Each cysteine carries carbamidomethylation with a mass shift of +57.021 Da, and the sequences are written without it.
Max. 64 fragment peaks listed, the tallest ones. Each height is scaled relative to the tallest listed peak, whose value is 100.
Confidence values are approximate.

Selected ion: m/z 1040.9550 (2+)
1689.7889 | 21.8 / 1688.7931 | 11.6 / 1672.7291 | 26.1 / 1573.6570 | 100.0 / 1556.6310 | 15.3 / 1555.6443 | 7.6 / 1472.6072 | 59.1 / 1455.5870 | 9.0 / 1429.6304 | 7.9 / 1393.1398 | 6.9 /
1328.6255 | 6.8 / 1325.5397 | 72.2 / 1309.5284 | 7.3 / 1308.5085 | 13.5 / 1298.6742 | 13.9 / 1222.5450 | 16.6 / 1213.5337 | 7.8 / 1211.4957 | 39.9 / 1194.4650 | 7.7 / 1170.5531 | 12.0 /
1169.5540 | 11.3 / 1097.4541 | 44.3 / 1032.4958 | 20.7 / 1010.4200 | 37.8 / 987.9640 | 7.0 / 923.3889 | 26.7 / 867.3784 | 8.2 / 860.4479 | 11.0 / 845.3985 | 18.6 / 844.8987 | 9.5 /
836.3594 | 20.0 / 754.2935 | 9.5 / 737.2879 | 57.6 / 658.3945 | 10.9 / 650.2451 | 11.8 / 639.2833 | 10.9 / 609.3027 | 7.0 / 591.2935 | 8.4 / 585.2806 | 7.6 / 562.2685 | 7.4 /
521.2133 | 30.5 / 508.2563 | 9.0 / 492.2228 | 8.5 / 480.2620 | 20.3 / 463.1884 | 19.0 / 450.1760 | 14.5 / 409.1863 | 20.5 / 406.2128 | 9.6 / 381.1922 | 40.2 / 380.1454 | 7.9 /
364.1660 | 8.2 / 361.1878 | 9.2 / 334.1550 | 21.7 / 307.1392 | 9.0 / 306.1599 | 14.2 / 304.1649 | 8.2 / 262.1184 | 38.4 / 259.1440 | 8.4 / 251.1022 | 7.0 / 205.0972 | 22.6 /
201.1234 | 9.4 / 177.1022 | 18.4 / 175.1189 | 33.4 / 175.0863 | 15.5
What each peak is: y14+ (1573.6570) | y12+ (1325.5397) | y13+ (1472.6072) | y6+ (737.2879) | y10+ (1097.4541) | a4+ (381.1922) | y11+ (1211.4957) | b3+ (262.1184) | y9+ (1010.4200) | y1+ (175.1189) | y4+ (521.2133) | y8+ (923.3889) | y15+ (1672.7291) | b2+ (205.0972) | b4+ (409.1863) | a5+ (480.2620) | y7+ (836.3594) | a2+ (177.1022) | y14-NH3+ (1556.6310) | y3+ (450.1760) | y12-NH3+ (1308.5085) | int. VT (201.1234) | y13-NH3+ (1455.5870) | b5+ (508.2563) | b6-H2O+ (591.2935) | int. GFV (304.1649) | y11-NH3+ (1194.4650) | y14-H2O+ (1555.6443) | b6+ (609.3027)
Likeliest peptide: GFGFVTFNNSSSVSEACDR (confident, 99%)
Formula: C88H129N25O32S
Calculated monoisotopic mass: 2079.8956 Da
Explained intensity: 67%
Bonds covered: 15 of 18
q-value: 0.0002
Source protein: RRM domain-containing protein (pdam_00004121, A0A3M6UCA4)
Location: 50-68
Precursor neutral mass: 2079.895 Da
Order taken from the database: G1-F2, S14-E15, C17-D18
Probable second peptide in the scan: FWEVISDEHGIDPTGTYHGDSDLQLER [z=3] - b2+ (334.1550) | b4+ (562.2685) | y7+ (860.4479) | y9+ (1032.4958) | y10+ (1169.5540) | y15+ (1688.7931)

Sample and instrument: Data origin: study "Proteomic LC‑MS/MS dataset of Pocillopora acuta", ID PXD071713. Species of origin: Pocillopora acuta. Experimental condition: material: whole larvae (pool of 10); time: planula larva. Proteins were digested with trypsin. Fragmentation was carried out by HCD, with Q Exactive HF as the instrument.